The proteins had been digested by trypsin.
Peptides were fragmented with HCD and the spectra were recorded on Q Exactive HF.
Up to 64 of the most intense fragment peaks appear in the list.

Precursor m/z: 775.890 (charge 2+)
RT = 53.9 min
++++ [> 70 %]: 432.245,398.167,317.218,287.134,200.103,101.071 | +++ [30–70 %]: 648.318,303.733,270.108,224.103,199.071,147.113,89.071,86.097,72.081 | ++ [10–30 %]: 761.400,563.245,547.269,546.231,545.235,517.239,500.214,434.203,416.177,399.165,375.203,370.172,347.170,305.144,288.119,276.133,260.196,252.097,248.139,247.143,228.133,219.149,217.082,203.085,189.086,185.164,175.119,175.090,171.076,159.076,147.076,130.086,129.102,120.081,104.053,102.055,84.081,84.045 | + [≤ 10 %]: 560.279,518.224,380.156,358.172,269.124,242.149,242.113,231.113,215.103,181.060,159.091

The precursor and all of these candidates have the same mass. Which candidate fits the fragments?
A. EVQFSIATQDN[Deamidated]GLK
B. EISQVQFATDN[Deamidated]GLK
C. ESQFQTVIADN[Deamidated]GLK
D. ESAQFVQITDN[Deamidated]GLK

Choice D (ESAQFVQITDN[Deamidated]GLK). Matched b and y ions per candidate: 5 for A, 6 for B, 6 for C and 11 for D.

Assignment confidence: 99%
Annotated peaks:
72.081	immonium V
84.045	immonium E-H2O
84.081	immonium K-NH3
86.097	immonium L/I
101.071	immonium Q
102.055	a1
120.081	immonium F
129.102	y1-H2O
130.086	y1-NH3
147.113	y1
159.076	internal SA
189.086	a2
199.071	b2-H2O
200.103	internal AQ
217.082	b2
219.149	internal FV-CO
228.133	internal VQ
242.149	internal QI
247.143	internal FV
248.139	internal QF-CO
260.196	y2
269.124	internal SAQ-H2O
270.108	b3-H2O
276.133	internal QF
287.134	internal SAQ
288.119	b3
317.218	y3
347.170	internal AQF
375.203	internal QFV
398.167	b4-H2O
416.177	b4
432.245	y4
434.203	internal SAQF
545.235	b5-H2O
547.269	y5
563.245	b5
648.318	y6
761.400	y7